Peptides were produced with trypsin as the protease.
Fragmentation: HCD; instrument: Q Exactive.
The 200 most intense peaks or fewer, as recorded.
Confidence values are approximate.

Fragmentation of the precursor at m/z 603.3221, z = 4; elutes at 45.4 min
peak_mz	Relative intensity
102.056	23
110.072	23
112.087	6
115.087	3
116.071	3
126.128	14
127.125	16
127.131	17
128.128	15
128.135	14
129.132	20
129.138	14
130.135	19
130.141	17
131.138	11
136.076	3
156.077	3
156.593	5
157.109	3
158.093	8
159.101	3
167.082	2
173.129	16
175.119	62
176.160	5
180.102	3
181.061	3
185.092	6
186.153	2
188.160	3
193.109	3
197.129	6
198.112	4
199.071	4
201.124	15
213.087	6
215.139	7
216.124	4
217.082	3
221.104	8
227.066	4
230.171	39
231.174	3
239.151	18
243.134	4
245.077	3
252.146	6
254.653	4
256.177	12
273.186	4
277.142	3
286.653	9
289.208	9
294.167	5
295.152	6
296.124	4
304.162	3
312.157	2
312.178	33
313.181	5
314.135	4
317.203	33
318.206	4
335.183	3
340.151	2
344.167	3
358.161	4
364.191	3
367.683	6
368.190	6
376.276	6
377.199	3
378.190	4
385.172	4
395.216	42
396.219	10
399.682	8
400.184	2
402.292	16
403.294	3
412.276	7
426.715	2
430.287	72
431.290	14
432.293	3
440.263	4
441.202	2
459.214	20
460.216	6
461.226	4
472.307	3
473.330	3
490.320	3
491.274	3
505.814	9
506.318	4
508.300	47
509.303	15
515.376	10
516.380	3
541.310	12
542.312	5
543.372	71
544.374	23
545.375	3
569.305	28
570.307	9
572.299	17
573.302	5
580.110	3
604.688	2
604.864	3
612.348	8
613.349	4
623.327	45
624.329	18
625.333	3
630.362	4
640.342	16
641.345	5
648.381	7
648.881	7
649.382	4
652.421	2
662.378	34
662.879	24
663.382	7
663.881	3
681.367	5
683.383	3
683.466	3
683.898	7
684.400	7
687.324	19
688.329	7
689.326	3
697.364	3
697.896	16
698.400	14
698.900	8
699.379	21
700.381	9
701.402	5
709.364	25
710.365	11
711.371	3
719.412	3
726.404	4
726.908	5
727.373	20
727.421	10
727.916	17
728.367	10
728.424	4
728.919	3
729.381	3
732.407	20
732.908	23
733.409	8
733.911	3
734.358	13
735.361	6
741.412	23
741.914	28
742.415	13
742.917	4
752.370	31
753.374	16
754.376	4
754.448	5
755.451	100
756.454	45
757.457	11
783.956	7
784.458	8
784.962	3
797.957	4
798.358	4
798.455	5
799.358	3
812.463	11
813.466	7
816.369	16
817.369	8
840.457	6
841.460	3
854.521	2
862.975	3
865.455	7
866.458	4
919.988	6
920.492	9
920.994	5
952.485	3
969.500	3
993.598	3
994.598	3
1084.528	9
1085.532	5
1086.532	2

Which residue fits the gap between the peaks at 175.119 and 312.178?
For a gap of 137.059, the match is histidine (H), with residue mass 137.059.

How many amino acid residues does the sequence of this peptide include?
The peptide has 19 residues.

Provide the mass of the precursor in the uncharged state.
Subtract 1.00728 from the m/z and multiply the result by 4: 2409.259 Da.

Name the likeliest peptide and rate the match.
{"[TMT6plex]-SLLPDVRPSEASLEDIM[Oxidation]HR": 0.99}

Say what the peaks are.
102.056 (immonium E) | 110.072 (immonium H) | 112.087 (immonium R-NH3) | 126.128 (reporter ion) | 127.125 (reporter ion) | 127.131 (reporter ion) | 128.128 (reporter ion) | 128.135 (reporter ion) | 129.132 (reporter ion) | 129.138 (reporter ion) | 130.135 (reporter ion) | 130.141 (reporter ion) | 131.138 (reporter ion) | 156.593 (y2++) | 157.109 (y1-H2O) | 158.093 (y1-NH3) | 167.082 (int. PS-H2O) | 173.129 (int. SL-CO) | 175.119 (y1) | 185.092 (int. PS) | 199.071 (int. SE-H2O) | 201.124 (int. SL) | 213.087 (int. PD) | 215.139 (int. LE-CO) | 217.082 (int. SE) | 227.066 (int. ED-H2O) | 230.171 (cleaved tag) | 231.174 (cleaved tag iso1) | 243.134 (int. LE) | 245.077 (int. ED) | 254.653 (y4-CH4SO++) | 256.177 (int. VR) | 286.653 (y4++) | 289.208 (a1) | 294.167 (y2-H2O) | 295.152 (y2-NH3) | 296.124 (int. PSE-H2O) | 312.157 (int. PDV) | 312.178 (y2) | 313.181 (y2 iso1) | 314.135 (int. PSE) | 317.203 (b1) | 318.206 (b1 iso1) | 340.151 (int. LED-H2O) | 344.167 (y5++) | 358.161 (int. LED) | 385.172 (int. PSEA) | 395.216 (y3-CH4SO) | 396.219 (y3-CH4SO iso1) | 399.682 (y6-H2O++) | 400.184 (y6-H2O++ iso1) | 402.292 (a2) | 403.294 (a2 iso1) | 412.276 (b2-H2O) | 430.287 (b2) | 431.290 (b2 iso1) | 432.293 (b2 iso2) | 440.263 (int. VRPS) | 441.202 (y3-H2O) | 459.214 (y3) | 460.216 (y3 iso1) | 505.814 (b7++) | 506.318 (b7++ iso1) | 508.300 (y4-CH4SO) | 509.303 (y4-CH4SO iso1) | 515.376 (a3) | 516.380 (a3 iso1) | 543.372 (b3) | 544.374 (b3 iso1) | 545.375 (b3 iso2) | 572.299 (y4) | 573.302 (y4 iso1) | 623.327 (y5-CH4SO) | 624.329 (y5-CH4SO iso1) | 625.333 (y5-CH4SO iso2) | 662.378 (b10++) | 662.879 (b10++ iso1) | 663.382 (b10++ iso2) | 663.881 (b10++ iso3) | 687.324 (y5) | 688.329 (y5 iso1) | 689.326 (y5 iso2) | 697.896 (b11++) | 698.400 (b11++ iso1) | 698.900 (b11++ iso2) | 732.407 (b12-H2O++) | 732.908 (b12-H2O++ iso1) | 733.409 (b12-H2O++ iso2) | 733.911 (b12-H2O++ iso3) | 741.412 (b12++) | 741.914 (b12++ iso1) | 742.415 (b12++ iso2) | 742.917 (b12++ iso3) | 752.370 (y6-CH4SO) | 753.374 (y6-CH4SO iso1) | 754.376 (y6-CH4SO iso2) | 755.451 (b5) | 756.454 (b5 iso1) | 757.457 (b5 iso2) | 797.957 (b13++) | 798.358 (y6-H2O) | 798.455 (b13++ iso1) | 799.358 (y6-H2O iso1) | 816.369 (y6) | 817.369 (y6 iso1) | 854.521 (b6) | 865.455 (y7-CH4SO) | 866.458 (y7-CH4SO iso1) | 919.988 (b15++) | 920.492 (b15++ iso1) | 920.994 (b15++ iso2) | 952.485 (y8-CH4SO) | 993.598 (b7-NH3) | 994.598 (b7-NH3 iso1)

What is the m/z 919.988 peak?
At m/z 919.988: b15++, corresponding to the first 15 residues (SLLPDVRPSEASLED), charge 2+.

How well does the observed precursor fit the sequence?
The m/z should be 603.3204 in theory, so the error is +2.8 ppm.

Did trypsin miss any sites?
Count: 0.

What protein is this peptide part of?
Intermembrane lipid transfer protein VPS13A (Vps13a, Q5H8C4), residues 684 to 702.